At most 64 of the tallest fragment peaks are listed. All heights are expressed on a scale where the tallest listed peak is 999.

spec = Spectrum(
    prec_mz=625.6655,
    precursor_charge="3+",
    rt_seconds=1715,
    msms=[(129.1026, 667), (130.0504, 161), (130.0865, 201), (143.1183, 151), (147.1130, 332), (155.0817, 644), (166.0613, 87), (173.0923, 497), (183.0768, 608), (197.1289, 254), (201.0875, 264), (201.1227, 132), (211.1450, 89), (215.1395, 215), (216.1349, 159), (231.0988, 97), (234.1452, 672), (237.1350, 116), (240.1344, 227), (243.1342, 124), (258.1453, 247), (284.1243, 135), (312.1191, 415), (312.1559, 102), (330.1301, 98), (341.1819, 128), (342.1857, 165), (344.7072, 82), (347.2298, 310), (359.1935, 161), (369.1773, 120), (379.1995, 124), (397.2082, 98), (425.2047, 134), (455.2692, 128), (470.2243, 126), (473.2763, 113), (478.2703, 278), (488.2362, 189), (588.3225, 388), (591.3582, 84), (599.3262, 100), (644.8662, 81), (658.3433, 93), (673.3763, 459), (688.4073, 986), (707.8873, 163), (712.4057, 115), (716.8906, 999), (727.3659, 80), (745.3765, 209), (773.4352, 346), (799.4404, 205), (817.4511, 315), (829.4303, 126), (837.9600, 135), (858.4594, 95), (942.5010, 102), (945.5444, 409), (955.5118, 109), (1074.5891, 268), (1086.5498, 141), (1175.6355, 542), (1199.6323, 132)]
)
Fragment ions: y13++ (716.8906); y6 (688.4073); y2 (234.1452); y1-H2O (129.1026); b2-H2O (183.0768); y10 (1175.6355); a2 (173.0923); y12++ (673.3763); b3-H2O (312.1191); y8 (945.5444); y10++ (588.3225); y14++ (773.4352); y1 (147.1130); y7 (817.4511); y3 (347.2298); y4 (478.2703); y9 (1074.5891); b2 (201.0875); IT-H2O internal (197.1289); EK internal (258.1453); EK-H2O internal (240.1344); IT internal (215.1395); y7-H2O (799.4404); y1-NH3 (130.0865); TEKE internal (488.2362); PLM internal (342.1857); y13-H2O++ (707.8873); TEK internal (359.1935); y2-H2O (216.1349); y15++ (837.9600); b4-H2O (425.2047); LS internal (201.1227); TEK-H2O internal (341.1819); PLML internal (455.2692); EL internal (243.1342); y8++ (473.2763); b3 (330.1301); TE internal (231.0988); PL internal (211.1450); y5 (591.3582); y6++ (344.7072); y11++ (644.8662)
Top hit: EAELSGITEKEPLMLSK - very strong, 99%
Mods: none
Formula: C81H139N19O29S
Monoisotopic mass: 1873.9707 Da
Bond coverage: 15 of 16
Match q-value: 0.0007
Stretches of unproven order: E1-A2

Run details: The sample was obtained from Ursus arctos arctos. EDTA plasma denatured with deoxycholate, reduced, alkylated, 50K MWCO filtration, permeate trypsin digested, StageTip desalted; nanoLC (C18, 60 min gradient) Q Exactive HF, data-dependent top-20 HCD, positive mode. Digested with trypsin. Fragmentation by HCD; spectra measured on Q Exactive HF.